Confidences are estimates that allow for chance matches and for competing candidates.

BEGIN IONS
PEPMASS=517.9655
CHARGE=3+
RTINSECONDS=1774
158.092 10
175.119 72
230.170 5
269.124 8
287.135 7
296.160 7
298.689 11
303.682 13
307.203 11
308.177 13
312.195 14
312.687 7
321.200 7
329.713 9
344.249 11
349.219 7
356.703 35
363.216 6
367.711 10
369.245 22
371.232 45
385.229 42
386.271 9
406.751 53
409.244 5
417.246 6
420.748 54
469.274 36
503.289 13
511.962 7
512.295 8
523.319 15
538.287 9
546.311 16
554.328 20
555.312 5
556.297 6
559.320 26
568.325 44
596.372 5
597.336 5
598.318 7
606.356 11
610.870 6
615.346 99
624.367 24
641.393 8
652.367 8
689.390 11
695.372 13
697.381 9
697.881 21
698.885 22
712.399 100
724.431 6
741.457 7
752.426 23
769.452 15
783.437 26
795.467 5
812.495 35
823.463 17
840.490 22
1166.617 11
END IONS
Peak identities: {"175.119": "y1 +R", "417.246": "y3 +LE", "615.346": "y5 +PT", "308.177": "y5^2", "712.399": "y6 +P", "356.703": "y6^2", "783.437": "y7 +A", "1166.617": "y11", "386.271": "b1 +(tmt)-R", "641.393": "b4 +PGT", "321.200": "b4^2", "769.452": "b5 +Q", "385.229": "b5^2", "840.490": "b6 +A", "420.748": "b6^2", "469.274": "b7^2 +P", "568.325": "b9^2 +PT", "689.390": "b11^2 +LE", "158.092": "y1-NH3", "287.135": "y2-NH3", "597.336": "y5-H2O", "598.318": "y5-NH3", "695.372": "y6-NH3", "523.319": "b3-NH3", "624.367": "b4-NH3", "312.195": "b4-H2O^2", "312.687": "b4-NH3^2", "752.426": "b5-NH3", "823.463": "b6-NH3", "559.320": "b9-H2O^2", "741.457": "a5", "812.495": "a6", "511.962": "precursor-H2O^3", "512.295": "precursor-NH3^3", "296.160": "internal PPT", "409.244": "internal PPTL", "538.287": "internal PPTLE", "230.170": "cleaved tag"}
Top hit: (tmt)-RPGTQAPPTLER (prob. 0.99)
Modified residues: a TMT 6/10/11-plex tag on the N-terminus
Chemical formula: C64[13C]4H115N20[15N]O20
Monoisotopic mass: 1550.8732 Da
Error: +1.0 ppm
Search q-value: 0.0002
Observed mass: 1550.875 Da
Order taken from the database: P2-T4, P8-T9, L10-E11

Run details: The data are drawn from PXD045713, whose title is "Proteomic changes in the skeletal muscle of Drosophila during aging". This one is from Drosophila melanogaster. Conditions of this sample: run type: fraction series; strain: w1118; material: thorax (skeletal muscle), male; mixed conditions: age 1 week and 8 weeks; fraction: 10. The peptides come from proteins digested with trypsin. Acquisition details: instrument Orbitrap Fusion, fragmentation HCD.